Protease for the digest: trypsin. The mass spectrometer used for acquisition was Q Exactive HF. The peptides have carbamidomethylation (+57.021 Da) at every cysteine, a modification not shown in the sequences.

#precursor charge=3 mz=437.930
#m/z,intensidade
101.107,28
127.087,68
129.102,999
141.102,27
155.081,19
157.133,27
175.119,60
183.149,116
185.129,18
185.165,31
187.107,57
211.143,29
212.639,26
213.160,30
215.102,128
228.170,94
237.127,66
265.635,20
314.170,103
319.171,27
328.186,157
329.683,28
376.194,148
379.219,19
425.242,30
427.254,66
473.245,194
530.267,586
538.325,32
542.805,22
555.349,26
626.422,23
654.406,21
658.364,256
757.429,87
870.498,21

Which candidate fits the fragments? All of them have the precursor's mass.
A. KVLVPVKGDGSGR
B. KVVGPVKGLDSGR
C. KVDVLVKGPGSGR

Candidate C. The counts of b and y ions that match are 5 for A, 4 for B and 15 for C.

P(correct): 99%
Fragment ions:
- a1, 101.11
- int. GP-CO, 127.09
- int. GP, 155.08
- y1, 175.12
- int. VL-CO, 185.17
- int. VD-CO, 187.11
- b2-NH3, 211.14
- int. VL, 213.16
- int. VD, 215.10
- b2, 228.17
- y5++, 237.13
- y6++, 265.64
- int. VDV, 314.17
- y3, 319.17
- int. DVL, 328.19
- y7++, 329.68
- y4, 376.19
- y8++, 379.22
- b4-NH3, 425.24
- y9-NH3++, 427.25
- y5, 473.25
- y6, 530.27
- b5-NH3, 538.33
- y11++, 542.81
- b5, 555.35
- a6, 626.42
- b6, 654.41
- y7, 658.36
- y8, 757.43